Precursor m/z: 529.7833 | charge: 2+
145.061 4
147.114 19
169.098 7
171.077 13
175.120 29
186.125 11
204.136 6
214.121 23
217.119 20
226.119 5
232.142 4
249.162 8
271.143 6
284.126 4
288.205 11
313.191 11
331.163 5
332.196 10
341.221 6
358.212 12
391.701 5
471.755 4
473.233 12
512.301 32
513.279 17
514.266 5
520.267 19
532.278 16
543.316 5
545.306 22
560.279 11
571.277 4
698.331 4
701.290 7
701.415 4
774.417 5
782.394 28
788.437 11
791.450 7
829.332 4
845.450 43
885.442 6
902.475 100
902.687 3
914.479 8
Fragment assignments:
| m/z | ion |
|---|---|
| 145.061 | int GS |
| 147.114 | y1 |
| 186.125 | a2 |
| 214.121 | b2 |
| 271.143 | b3 |
| 313.191 | int VNV |
| 332.196 | y3 |
| 514.266 | b6 |
| 545.306 | y5 |
| 788.437 | y8 |
| 845.450 | y9 |
| 885.442 | y10-NH3 |
| 902.475 | y10 |
Interpretation: [Carbamidomethyl]-VGGSGVNVNAK - probable, 85% / another sequence or form - unlikely, 15%
PTMs: carbamidomethylation on the N-terminus | Molecular formula: C43H75N15O16 | Precursor error: +0.4 ppm | Intensity explained: 45% | Protein's organism: Homo sapiens | Order taken from the database: S4-V6, N7-V8, N9-A10

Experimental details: Derived from Homo sapiens. The sample: material: laser-microdissected glomeruli (FFPE kidney biopsy); clinical group: dense deposit disease. Protein digestion was performed with trypsin.